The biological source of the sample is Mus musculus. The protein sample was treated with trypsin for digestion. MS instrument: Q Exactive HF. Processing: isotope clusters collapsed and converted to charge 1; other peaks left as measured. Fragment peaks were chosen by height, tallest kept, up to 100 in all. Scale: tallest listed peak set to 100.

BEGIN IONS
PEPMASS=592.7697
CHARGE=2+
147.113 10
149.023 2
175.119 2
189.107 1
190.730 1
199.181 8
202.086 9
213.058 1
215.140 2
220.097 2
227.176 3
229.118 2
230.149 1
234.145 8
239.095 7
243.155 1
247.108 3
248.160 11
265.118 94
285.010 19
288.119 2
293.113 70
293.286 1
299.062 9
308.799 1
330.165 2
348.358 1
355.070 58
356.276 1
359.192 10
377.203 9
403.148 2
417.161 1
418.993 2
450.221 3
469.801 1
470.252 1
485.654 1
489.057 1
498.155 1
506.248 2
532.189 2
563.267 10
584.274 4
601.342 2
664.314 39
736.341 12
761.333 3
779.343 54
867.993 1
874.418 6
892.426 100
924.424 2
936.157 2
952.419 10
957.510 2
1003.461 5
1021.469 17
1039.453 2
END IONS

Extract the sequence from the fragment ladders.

Taking the precursor at m/z 592.7697 with its charge of 2+, we get a neutral mass of 1183.525 Da.

Here is the y series, read from the C-terminus and starting from water plus a proton (19.018):
y1 147.113: +128.095 = K
y2 248.160: +101.047 = T
y3 377.203: +129.043 = E
y4 506.248: +129.045 = E
y5 563.267: +57.019 = G
y6 664.314: +101.047 = T
y7 779.343: +115.029 = D
y8 892.426: +113.083 = L/I
y9 1021.469: +129.043 = E
From the end of the y ladder to the whole peptide (MH+): 163.06 = Y

matched_peptide = YEIDTGEETK; calculated_mass = 1183.524 Da. The mass differences alone cannot distinguish L from I.

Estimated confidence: secure
Annotated peaks: y1 = 147.113; y2 = 248.160; y3 = 377.203; y4 = 506.248; y5 = 563.267; y6 = 664.314; y7 = 779.343; y8 = 892.426; y9 = 1021.469; b2 = 293.113; y2-H2O = 230.149; y3-H2O = 359.192; y7-H2O = 761.333; y8-H2O = 874.418; y9-H2O = 1003.461; a2 = 265.118; internal-ID = 229.118; internal-TGE = 288.119; internal-IDT = 330.165; internal-DTGE = 403.148; internal-TGEE = 417.161